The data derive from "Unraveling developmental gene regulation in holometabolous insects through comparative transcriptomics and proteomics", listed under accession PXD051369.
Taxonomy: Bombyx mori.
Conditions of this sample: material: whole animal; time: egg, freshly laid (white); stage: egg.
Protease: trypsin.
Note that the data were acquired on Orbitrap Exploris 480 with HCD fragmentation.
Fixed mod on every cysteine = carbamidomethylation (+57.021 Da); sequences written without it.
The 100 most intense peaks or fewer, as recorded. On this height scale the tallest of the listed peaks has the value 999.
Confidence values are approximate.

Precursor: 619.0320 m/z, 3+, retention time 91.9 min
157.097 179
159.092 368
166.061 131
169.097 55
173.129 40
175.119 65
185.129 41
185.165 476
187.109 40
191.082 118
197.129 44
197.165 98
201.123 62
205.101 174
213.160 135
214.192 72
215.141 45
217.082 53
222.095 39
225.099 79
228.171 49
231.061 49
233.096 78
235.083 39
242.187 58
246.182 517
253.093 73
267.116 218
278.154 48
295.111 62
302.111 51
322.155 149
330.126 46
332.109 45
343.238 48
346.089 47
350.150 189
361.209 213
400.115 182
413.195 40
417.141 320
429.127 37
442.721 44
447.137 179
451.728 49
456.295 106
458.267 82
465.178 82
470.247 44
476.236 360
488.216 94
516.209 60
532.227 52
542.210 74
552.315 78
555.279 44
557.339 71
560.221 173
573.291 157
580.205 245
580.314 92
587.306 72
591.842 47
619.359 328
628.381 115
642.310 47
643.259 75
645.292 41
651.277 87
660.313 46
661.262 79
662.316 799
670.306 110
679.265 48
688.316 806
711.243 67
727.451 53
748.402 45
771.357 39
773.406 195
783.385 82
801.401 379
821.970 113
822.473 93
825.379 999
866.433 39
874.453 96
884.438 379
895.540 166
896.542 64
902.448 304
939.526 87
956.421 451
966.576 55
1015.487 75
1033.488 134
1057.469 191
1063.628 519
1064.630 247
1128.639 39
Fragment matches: 175.119 y1; 185.165 a2; 213.160 b2; 456.295 y4; 557.339 y5; 591.842 y12-H2O^2; 628.381 y6; 727.451 y7; 821.970 y16^2; 822.473 y16^2 iso1; 895.540 y9; 896.542 y9 iso1; 966.576 y10; 1063.628 y11; 1064.630 y11 iso1; 1128.639 b11
Putative peptide: LVSLLEHPAPAVATPALR, 90%
Chemical formula: C85H143N23O23
Share of listed intensity explained: 16%
Organism: Bombyx mori
Measured neutral mass: 1854.074 Da
Probably co-isolated: KITDDDLTMYWDDVK, 3+, precursor 619.96. Ions: 242.187 b2; 246.182 y2; 361.209 y3; 476.236 y4; 573.291 b5; 662.316 y5; 688.316 b6; 801.401 b7; 825.379 y6; 902.448 b8; 956.421 y7; 1033.488 b9; 1057.469 y8